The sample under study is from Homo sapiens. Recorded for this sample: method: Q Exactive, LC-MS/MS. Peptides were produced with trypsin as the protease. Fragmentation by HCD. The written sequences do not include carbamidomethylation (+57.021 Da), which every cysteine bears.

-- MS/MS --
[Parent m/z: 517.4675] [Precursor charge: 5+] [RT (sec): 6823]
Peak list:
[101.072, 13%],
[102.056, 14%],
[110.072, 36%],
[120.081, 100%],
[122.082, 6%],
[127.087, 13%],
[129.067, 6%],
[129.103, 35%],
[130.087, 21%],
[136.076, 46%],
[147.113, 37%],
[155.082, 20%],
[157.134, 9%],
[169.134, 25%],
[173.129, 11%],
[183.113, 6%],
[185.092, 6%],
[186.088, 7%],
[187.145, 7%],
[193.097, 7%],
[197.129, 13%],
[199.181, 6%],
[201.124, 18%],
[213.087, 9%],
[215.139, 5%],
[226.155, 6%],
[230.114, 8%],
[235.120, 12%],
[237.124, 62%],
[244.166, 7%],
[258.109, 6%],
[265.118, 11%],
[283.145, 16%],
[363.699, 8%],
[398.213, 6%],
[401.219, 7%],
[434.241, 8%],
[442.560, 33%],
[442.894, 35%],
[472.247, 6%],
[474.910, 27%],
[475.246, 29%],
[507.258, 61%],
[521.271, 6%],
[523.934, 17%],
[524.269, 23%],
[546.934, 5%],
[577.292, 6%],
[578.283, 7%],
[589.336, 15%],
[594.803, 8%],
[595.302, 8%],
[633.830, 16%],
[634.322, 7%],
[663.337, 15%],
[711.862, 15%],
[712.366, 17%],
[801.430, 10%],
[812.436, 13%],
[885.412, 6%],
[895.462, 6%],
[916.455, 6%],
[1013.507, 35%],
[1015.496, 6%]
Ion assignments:
mz,ion
120.081,imm F
237.124,y3^2
507.258,y8^2
136.076,imm Y
147.113,y1
129.103,y1-H2O
1013.507,y8
169.134,internal-PV-CO
130.087,y1-NH3
155.082,internal-GP
201.124,internal-VT
633.830,y11^2
102.056,imm E
127.087,internal-GP-CO
101.072,imm Q
812.436,b8
197.129,internal-PV
173.129,internal-VT-CO
801.430,y6
213.087,internal-PD
230.114,internal-TQ
186.088,b2
401.219,y6^2
185.092,internal-PD-CO
521.271,b10^2
258.109,internal-QE
916.455,y7
183.113,internal-VT-H2O
398.213,b8-NH3^2
ID: ANSVRNAVTQEFGPVPDTARYYK - 0.90
Elemental formula: C114H175N33O36; Calculated monoisotopic mass: 2582.2877 Da; Error: +5.2 ppm; Intensity explained: 59%; Bond coverage: 9 of 22; Precursor neutral mass: 2582.301 Da; Order not shown by the fragments: A1-N2, S3-V8, T9-Q10, E11-F12, G13-V15, T18-R20